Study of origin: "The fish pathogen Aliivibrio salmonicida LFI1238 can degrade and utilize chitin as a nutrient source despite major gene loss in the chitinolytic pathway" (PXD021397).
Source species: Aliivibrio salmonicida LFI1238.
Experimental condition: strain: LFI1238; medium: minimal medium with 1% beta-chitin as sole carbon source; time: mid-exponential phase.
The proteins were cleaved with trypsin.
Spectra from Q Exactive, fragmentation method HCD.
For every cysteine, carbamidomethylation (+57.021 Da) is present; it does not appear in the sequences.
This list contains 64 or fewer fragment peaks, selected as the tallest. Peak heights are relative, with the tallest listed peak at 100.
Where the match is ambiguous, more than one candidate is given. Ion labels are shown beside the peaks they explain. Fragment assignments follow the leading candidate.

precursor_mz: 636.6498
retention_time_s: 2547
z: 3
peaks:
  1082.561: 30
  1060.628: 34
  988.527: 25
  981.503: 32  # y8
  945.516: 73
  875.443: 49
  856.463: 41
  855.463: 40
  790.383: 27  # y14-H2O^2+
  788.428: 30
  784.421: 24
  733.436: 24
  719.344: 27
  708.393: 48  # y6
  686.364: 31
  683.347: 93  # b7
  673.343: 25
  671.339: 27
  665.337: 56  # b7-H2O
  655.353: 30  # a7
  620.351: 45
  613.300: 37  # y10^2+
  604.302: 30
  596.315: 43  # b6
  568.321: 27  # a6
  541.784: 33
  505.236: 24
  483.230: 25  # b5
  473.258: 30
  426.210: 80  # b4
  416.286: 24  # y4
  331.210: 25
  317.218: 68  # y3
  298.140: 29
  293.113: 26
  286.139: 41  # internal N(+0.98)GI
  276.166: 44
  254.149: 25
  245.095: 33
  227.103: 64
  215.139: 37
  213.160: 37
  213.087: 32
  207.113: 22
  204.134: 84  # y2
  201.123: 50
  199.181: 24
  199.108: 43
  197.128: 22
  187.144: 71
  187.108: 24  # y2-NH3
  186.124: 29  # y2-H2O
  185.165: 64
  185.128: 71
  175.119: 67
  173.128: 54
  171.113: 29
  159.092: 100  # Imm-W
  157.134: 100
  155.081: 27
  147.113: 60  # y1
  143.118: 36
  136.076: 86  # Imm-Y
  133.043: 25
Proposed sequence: RPGN(+0.98)GISPM(+15.99)SWYEVLGK
Est. probability: 95%
Calculated monoisotopic mass: 1906.9247 Da
Error: +1.5 ppm
Matched intensity: 37%
Cleavages seen: 10 of 16
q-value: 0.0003
Residues whose order the peaks leave open: R1-N4, P8-M9, S10-W11, Y12-E13